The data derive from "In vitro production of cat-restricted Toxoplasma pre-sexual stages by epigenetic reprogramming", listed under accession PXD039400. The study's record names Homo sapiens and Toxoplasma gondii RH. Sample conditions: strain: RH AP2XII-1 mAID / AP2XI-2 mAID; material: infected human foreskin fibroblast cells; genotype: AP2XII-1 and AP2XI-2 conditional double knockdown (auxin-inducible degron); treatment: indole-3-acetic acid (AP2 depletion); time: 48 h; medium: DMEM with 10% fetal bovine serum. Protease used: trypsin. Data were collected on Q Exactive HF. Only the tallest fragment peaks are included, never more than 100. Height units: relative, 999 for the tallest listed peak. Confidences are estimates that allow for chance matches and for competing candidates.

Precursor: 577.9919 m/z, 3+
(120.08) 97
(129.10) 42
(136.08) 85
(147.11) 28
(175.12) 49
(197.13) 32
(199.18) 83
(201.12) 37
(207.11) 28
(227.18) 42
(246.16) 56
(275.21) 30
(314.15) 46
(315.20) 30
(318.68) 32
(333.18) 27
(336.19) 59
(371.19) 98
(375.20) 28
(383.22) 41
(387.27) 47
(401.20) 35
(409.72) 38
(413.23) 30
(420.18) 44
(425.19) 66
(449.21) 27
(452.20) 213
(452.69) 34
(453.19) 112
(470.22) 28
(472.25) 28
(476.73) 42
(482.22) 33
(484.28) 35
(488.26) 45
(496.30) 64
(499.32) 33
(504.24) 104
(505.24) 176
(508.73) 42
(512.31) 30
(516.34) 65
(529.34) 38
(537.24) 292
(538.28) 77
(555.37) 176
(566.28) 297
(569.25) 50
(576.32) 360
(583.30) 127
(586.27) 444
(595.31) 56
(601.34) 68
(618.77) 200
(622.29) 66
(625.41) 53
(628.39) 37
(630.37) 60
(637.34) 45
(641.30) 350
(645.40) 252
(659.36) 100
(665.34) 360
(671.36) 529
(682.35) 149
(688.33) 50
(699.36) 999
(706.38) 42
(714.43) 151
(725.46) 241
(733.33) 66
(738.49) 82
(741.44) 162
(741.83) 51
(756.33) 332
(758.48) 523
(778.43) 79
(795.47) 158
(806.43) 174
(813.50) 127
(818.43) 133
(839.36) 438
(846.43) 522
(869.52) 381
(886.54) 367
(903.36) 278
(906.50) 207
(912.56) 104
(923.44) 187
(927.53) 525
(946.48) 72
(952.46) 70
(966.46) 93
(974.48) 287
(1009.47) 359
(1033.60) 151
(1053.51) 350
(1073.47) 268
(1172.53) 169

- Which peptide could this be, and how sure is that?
  - WRENLFQLEQLKK (0.99)

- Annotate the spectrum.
  147.11 (y_1), 275.21 (y_2), 645.40 (y_5), 758.48 (y_6), 886.54 (y_7), 1033.60 (y_8), 586.27 (b_4), 699.36 (b_5), 846.43 (b_6), 974.48 (b_7), 129.10 (y_1-H2O), 499.32 (y_4-NH3), 741.44 (y_6-NH3), 869.52 (y_7-NH3), 569.25 (b_4-NH3), 671.36 (a_5), 818.43 (a_6), 371.19 (QLE internal), 484.28 (LEQL internal), 120.08 (immonium F)
Probable second peptide in the scan: QFGHLVLTTAYGIM(+15.99)DHEEAR, 4+, precursor 576.78. Ions: 175.12 (y_1), 246.16 (y_2), 375.20 (y_3), 470.22 (b_4), 504.24 (y_4), 583.30 (b_5), 641.30 (y_5), 756.33 (y_6), 903.36 (y_7), 1073.47 (y_9)